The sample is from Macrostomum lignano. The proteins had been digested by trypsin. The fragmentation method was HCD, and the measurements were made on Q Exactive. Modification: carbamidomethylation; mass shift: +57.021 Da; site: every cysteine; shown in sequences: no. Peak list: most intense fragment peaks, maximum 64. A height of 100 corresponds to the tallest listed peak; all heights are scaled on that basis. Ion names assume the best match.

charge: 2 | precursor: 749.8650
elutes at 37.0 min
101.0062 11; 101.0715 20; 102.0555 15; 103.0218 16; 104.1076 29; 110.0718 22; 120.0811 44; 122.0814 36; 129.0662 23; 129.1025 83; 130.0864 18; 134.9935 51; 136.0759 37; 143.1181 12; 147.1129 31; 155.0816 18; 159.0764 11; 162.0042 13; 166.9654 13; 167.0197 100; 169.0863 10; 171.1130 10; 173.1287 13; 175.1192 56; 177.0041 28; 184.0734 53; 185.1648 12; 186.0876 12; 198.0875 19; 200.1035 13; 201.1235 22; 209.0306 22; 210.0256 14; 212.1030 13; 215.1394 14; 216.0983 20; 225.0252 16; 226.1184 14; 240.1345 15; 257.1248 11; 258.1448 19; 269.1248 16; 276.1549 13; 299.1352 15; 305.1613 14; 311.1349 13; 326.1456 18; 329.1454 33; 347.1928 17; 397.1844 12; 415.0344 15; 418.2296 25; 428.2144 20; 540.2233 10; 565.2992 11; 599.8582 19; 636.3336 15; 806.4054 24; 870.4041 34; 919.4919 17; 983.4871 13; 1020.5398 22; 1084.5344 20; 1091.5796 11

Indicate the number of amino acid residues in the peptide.
The peptide has 16 residues.

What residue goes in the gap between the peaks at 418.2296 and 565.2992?
That is a gap of 147.0696, so it matches phenylalanine (F) (residue mass 147.0684).

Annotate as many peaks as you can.
- 101.0715: a2
- 102.0555: imm. E
- 120.0811: imm. F
- 129.0662: b2
- 129.1025: y1-18
- 130.0864: y1-17
- 147.1129: y1
- 186.0876: GAG internal
- 198.0875: AGS-18 internal
- 200.1035: b3
- 216.0983: AGS internal
- 257.1248: b4
- 258.1448: y2-18
- 276.1549: y2
- 326.1456: b5-18
- 347.1928: y3
- 397.1844: b6-18
- 418.2296: y4
- 565.2992: y5
- 636.3336: y6
- 806.4054: y8-64
- 870.4041: y8
- 919.4919: y9-64
- 983.4871: y9
- 1020.5398: y10-64
- 1084.5344: y10
- 1091.5796: y11-64

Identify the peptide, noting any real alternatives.
AGAGSATLSM(+15.99)AFAAEK (99%)

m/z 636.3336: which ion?
It is y6 at m/z 636.3336: the last 6 residues (AFAAEK), charge 1+.

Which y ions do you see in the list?
y1, y2, y3, y4, y5, y6, y8, y9 and y10.

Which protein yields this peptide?
Ldh_1_C domain-containing protein (A0A1I8JP52), residues 34 to 49; the same sequence is also encoded elsewhere (other genes: 9).

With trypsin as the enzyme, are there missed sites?
Missed sites: 0.